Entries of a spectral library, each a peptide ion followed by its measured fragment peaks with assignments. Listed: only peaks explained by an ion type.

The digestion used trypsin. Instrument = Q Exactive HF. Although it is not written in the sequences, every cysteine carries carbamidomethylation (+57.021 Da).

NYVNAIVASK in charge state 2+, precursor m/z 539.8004
84.081 : 29 = K-NH3 immonium | 86.097 : 100 = L/I immonium | 87.056 : 9 = a1+ | 129.102 : 89 = y1-H2O+ |
130.087 : 13 = y1-NH3+ | 136.076 : 48 = Y immonium | 147.113 : 20 = y1+ | 157.134 : 10 = int AI-CO |
158.093 : 3 = int NA-CO | 159.076 : 13 = int AS | 185.128 : 14 = int AI | 186.088 : 4 = int NA |
214.119 : 3 = int VN | 234.145 : 7 = y2+ | 250.119 : 62 = a2+ | 278.114 : 19 = b2+ |
285.155 : 7 = int VNA | 299.171 : 8 = int NAI | 305.182 : 11 = y3+ | 377.180 : 8 = b3+ |
398.238 : 8 = int VNAI | 404.248 : 14 = y4+ | 517.336 : 3 = y5+ | 702.410 : 18 = y7+ |
801.482 : 16 = y8+
Match confidence: 99%